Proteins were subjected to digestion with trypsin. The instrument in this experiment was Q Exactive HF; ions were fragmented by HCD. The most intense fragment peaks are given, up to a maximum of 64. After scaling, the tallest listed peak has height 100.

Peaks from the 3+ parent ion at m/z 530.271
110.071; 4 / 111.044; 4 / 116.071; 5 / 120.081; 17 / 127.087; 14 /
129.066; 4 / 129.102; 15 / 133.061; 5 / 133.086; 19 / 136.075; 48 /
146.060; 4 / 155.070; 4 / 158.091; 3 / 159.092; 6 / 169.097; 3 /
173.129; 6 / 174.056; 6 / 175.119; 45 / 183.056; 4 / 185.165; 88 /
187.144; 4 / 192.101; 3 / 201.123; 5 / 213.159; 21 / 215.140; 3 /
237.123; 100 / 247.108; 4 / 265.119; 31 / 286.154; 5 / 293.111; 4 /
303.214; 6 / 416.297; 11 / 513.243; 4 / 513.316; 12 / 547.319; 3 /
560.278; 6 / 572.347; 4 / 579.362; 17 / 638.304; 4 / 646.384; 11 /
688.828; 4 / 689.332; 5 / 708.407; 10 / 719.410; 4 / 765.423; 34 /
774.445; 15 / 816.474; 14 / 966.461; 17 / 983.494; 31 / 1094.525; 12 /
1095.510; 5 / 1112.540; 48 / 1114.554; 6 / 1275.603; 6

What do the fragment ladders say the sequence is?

The precursor m/z of 530.271 at charge 3+ translates to a neutral mass of 1587.791 Da.

y-ion ladder, read starting at the C-terminus, from H2O plus a proton (19.018):
y1 175.119: +156.101 = R
y2 303.214: +128.095 = K
y3 416.297: +113.083 = L/I
y4 579.362: +163.065 = Y
y5 708.407: +129.045 = E
y6 765.423: +57.016 = G
y ion 983.494: +218.071 = possibly A + M(+15.99), or M + S
y ion 1112.540: +129.046 = E
y ion 1275.603: +163.063 = Y
What is left from the last y ion to MH+: 313.20 = an unassigned stretch

These singly charged ions give only part of the sequence: [313.20]YE[218.071]GEYLKR. L is written for L/I.

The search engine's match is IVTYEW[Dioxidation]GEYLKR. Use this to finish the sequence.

313.20 Da is IVT, whose residues add up to 313.200.
218.071 Da is W[Dioxidation], whose residues add up to 218.069.
The whole peptide comes to 1587.793 Da, against 1587.791 measured.

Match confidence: 0.90
Assignments: immonium Y at 136.075 | y1-NH3 at 158.091 | immonium W at 159.092 | VT-CO internal at 173.129 | y1 at 175.119 | a2 at 185.165 | VT internal at 201.123 | b2 at 213.159 | TY-CO internal at 237.123 | TY-H2O internal at 247.108 | TY internal at 265.119 | YE internal at 293.111 | y2 at 303.214 | y3 at 416.297 | y4 at 579.362 | y9++ at 638.304 | y10++ at 688.828 | y10++ M+1 at 689.332 | y5 at 708.407 | y6 at 765.423 | y7-NH3 at 966.461 | y7 at 983.494 | y8-H2O at 1094.525 | y8-NH3 at 1095.510 | y8 at 1112.540 | y9 at 1275.603